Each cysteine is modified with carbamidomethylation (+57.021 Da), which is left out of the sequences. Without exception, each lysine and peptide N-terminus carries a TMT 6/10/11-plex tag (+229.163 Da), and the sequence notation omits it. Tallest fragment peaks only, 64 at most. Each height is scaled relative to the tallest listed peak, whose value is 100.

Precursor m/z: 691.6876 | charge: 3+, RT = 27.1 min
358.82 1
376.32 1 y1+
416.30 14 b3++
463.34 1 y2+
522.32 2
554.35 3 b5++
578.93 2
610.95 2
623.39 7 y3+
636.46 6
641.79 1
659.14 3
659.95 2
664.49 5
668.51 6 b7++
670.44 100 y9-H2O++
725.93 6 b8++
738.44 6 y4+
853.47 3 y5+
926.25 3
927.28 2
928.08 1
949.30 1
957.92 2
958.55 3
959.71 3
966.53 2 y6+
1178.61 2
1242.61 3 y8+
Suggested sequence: KEDM(ox)ELDDCSK
Assignment confidence: 0.99
Formula: C77[13C]12H148N17[15N]3O31S2
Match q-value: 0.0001
Protein match: Sarcoplasmic/endoplasmic reticulum calcium ATPase 3 (ATP2A3, Q93084)
Taxon: Homo sapiens
Residues the ladder does not order: K1-D3, M4-E5

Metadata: Source organism: Homo sapiens. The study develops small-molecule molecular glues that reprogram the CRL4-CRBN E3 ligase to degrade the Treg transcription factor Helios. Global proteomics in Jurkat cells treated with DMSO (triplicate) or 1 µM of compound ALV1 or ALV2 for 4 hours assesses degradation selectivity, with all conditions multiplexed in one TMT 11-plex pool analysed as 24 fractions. Conditions of this sample: run type: fraction series; strain: Jurkat; material: cells; health: T-cell acute lymphoblastic leukemia cell line; time: 4 hours; tmt channels: vehicle (DMSO) x3, ALV1 1 µM, ALV2 1 µM; fraction: 8. The digesting enzyme was trypsin. Instrument: Orbitrap Fusion Lumos, CID. Fragment tolerance: 0.5 m/z.